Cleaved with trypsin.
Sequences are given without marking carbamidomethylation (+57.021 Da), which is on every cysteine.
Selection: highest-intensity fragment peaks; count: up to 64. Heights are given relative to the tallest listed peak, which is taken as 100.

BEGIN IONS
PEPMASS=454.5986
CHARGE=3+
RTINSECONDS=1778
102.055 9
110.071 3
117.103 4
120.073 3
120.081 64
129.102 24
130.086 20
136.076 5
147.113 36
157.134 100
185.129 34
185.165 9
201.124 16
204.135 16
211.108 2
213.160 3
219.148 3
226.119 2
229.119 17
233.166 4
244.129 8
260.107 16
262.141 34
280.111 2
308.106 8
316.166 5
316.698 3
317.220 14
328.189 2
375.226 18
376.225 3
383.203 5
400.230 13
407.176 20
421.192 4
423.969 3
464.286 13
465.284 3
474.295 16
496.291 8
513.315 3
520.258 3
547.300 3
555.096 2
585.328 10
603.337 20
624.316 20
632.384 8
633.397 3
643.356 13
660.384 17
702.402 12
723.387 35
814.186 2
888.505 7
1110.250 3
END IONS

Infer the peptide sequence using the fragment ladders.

The precursor, m/z 454.5986 with charge state 3+, has neutral mass 1360.774 Da.

y series, reading in from the C-terminus, initial value water plus a proton (19.018):
y1 147.113: +128.095 = K
y2 262.141: +115.028 = D
y3 375.226: +113.085 = L/I
y4 474.295: +99.069 = V
y5 603.337: +129.042 = E
y6 702.402: +99.065 = V
MH+ exceeds the last y ion by 659.38, corresponding to an unassigned stretch

Starting from a proton (1.007), the b series reads from the N-terminus:
b 400.230: +399.223 = an unassigned stretch
b 513.315: +113.085 = L/I
b 660.384: +147.069 = F
b 888.505: +228.121 = possibly D + L/I, or E + V

These steps get as far as [399.223]LFVEVLDK, leaving the gaps open. L is written for L/I.

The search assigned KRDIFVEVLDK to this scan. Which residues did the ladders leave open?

399.223 = KRD (calculated 399.223)
Calculated mass 1360.771 Da; observed 1360.774 Da.

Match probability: 99%
Fragment annotation: 147.113 -> y1 | 262.141 -> y2 | 375.226 -> y3 | 474.295 -> y4 | 603.337 -> y5 | 702.402 -> y6 | 400.230 -> b3 | 513.315 -> b4 | 660.384 -> b5 | 888.505 -> b7 | 129.102 -> y1-H2O | 130.086 -> y1-NH3 | 244.129 -> y2-H2O | 585.328 -> y5-H2O | 383.203 -> b3-NH3 | 496.291 -> b4-NH3 | 643.356 -> b5-NH3 | 185.165 -> internal VL-CO | 201.124 -> internal DI-CO | 213.160 -> internal VL | 229.119 -> internal DI | 328.189 -> internal VEV | 102.055 -> immonium E | 120.081 -> immonium F